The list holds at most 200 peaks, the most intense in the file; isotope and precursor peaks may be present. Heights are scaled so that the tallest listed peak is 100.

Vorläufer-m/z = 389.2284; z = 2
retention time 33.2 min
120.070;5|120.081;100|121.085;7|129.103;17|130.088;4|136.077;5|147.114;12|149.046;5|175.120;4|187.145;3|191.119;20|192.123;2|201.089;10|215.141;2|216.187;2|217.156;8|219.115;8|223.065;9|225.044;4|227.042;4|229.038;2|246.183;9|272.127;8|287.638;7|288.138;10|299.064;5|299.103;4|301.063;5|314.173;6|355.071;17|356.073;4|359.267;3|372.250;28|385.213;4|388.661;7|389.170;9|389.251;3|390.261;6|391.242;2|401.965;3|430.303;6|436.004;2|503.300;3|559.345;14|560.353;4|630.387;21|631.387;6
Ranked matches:
- FAEALVK | 0.99
Mods: none
Molecular formula: C37H60N8O10
Calculated monoisotopic mass: 776.4432 Da
Precursor error: -1.3 ppm
Share of listed intensity explained: 61%
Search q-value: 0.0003
Fragment ions: 120.08 -> imm. F; 121.09 -> imm. F isotope; 129.10 -> y1-H2O; 130.09 -> y1-NH3; 147.11 -> y1; 191.12 -> a2; 192.12 -> a2 isotope; 201.09 -> AE internal; 219.12 -> b2; 246.18 -> y2; 272.13 -> AEA internal; 314.17 -> EAL internal; 359.27 -> y3; 385.21 -> AEAL internal; 430.30 -> y4; 559.35 -> y5; 560.35 -> y5 isotope; 630.39 -> y6; 631.39 -> y6 isotope

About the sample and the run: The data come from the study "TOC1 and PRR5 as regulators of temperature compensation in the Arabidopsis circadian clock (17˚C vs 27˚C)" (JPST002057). Sampled organism(s): Arabidopsis thaliana. Protease used: trypsin. Acquisition: HCD on Orbitrap Exploris 480.